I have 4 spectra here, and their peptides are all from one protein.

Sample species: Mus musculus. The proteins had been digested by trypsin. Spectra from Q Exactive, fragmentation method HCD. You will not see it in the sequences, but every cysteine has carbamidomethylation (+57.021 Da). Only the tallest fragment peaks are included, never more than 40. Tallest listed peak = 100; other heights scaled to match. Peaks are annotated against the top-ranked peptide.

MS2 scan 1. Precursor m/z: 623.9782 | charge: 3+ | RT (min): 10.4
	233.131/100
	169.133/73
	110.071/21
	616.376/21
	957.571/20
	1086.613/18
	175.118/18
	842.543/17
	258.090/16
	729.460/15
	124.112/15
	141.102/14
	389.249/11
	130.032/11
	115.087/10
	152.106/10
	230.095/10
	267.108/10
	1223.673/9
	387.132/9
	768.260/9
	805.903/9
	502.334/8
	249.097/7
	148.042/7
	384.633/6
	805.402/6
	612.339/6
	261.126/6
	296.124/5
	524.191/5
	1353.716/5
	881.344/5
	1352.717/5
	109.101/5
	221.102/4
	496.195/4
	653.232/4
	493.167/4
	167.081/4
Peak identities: 175.118: y1 +R, 389.249: y3 +TL, 502.334: y4 +I, 616.376: y5 +N, 729.460: y6 +L, 842.543: y7 +L, 957.571: y8 +D, 1086.613: y9 +E, 1223.673: y10 +H, 612.339: y10(2+), 1352.717: y11 +E, 805.402: y13(2+) +PC, 261.126: b2 +M(ox)I, 233.131: a2, 230.095: PC-28 internal, 249.097: EH-18 internal, 258.090: PC internal, 267.108: EH internal, 387.132: PCE internal, 524.191: PCEH internal, 653.232: PCEHE internal, 768.260: PCEHED internal, 110.071: imm. H, 805.903: y13(2+) 13C, 1353.716: y11 13C
Peptide candidates: {"M(ox)IPCEHEDLLNITLR": "99%"}

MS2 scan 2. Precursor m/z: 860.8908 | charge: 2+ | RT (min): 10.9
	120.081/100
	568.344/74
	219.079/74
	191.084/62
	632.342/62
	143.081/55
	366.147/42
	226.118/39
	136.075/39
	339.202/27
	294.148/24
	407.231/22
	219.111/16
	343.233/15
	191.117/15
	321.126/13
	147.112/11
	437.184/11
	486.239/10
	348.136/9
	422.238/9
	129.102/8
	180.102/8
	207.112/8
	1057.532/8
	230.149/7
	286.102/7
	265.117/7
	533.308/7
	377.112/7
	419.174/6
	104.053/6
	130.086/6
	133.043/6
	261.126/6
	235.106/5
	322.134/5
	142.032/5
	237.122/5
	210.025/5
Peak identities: 147.112: y1 +K, 294.148: y2 +M(ox), 407.231: y3 +L, 632.342: y5 +PQ, 219.079: b2 +SM, 366.147: b3 +F, 437.184: b4 +A, 129.102: y1-18, 130.086: y1-17, 230.149: y2-64, 343.233: y3-64, 568.344: y5-64, 1057.532: y9-64, 348.136: b3-18, 419.174: b4-18, 191.084: a2, 191.117: FA-28 internal, 207.112: AY-28 internal, 219.111: FA internal, 226.118: PQ internal, 235.106: AY internal, 237.122: YT-28 internal, 261.126: LM(ox) internal, 265.117: YT internal, 339.202: IPQ internal, 377.112: TDC internal, 486.239: PQLM(ox) internal, 104.053: imm. M, 120.081: imm. F, 133.043: imm. C(cam), 136.075: imm. Y
Peptide candidates: {"SMFAYTDCIPQLM(ox)K": "99%"}

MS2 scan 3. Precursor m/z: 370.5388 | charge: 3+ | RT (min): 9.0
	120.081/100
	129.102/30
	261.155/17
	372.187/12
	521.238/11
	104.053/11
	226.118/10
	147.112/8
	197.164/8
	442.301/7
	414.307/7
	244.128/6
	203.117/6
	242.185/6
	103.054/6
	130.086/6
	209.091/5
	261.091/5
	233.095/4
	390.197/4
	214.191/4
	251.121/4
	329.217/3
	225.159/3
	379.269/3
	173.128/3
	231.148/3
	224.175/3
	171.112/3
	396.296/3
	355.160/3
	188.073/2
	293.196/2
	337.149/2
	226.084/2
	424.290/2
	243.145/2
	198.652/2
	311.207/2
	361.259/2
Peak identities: 147.112: y1 +K, 261.155: y2 +N, 390.197: y3 +E, 521.238: y4 +M, 242.185: b2 +KL, 329.217: b3 +S, 442.301: b4 +I, 129.102: y1-18, 130.086: y1-17, 243.145: y2-18, 244.128: y2-17, 372.187: y3-18, 224.175: b2-18, 225.159: b2-17, 311.207: b3-18, 424.290: b4-18, 214.191: a2, 414.307: a4, 233.095: ME-28 internal, 261.091: ME internal, 104.053: imm. M, 120.081: imm. F
Peptide candidates: {"KLSIFMENK": "99%"}

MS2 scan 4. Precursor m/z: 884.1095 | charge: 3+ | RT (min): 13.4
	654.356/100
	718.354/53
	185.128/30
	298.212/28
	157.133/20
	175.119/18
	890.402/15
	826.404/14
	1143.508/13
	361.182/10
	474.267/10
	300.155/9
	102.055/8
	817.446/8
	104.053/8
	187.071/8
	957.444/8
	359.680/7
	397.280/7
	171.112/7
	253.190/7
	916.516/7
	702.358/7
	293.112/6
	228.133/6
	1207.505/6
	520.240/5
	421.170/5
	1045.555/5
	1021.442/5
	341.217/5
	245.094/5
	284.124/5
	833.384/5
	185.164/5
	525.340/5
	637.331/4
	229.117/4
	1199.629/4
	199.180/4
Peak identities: 175.119: y1 +R, 361.182: y3 +GE, 474.267: y4 +L, 718.354: y6 +PM(ox), 359.680: y6(2+), 833.384: y7 +D, 890.402: y8 +G, 1021.442: y9 +M, 1207.505: y11 +GE, 185.128: b2 +AL, 298.212: b3 +I, 397.280: b4 +V, 525.340: b5 +Q, 817.446: b7 +YE, 916.516: b8 +V, 1045.555: b9 +E, 654.356: y6-64, 826.404: y8-64, 957.444: y9-64, 1143.508: y11-64, 1199.629: b11-18, 157.133: a2, 171.112: LG internal, 187.071: GE internal, 228.133: VQ internal, 229.117: EV internal, 245.094: PM(ox) internal, 293.112: YE internal, 300.155: VEA internal, 341.217: IVQ internal, 421.170: QYE internal, 520.240: VQYE internal, 102.055: imm. E, 104.053: imm. M
Peptide candidates: {"ALIVQYEVEATILGEMGDPM(ox)LGER": "98%"}

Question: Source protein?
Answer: Kinesin-associated protein 3 (Kifap3, P70188).

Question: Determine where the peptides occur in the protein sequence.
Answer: ALIVQYEVEATILGEMGDPMLGER (26-49), KLSIFMENK (329-337), MIPCEHEDLLNITLR (352-366), SMFAYTDCIPQLMK (418-431).

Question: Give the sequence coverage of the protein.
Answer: In residues: 62 of 793, or 8%.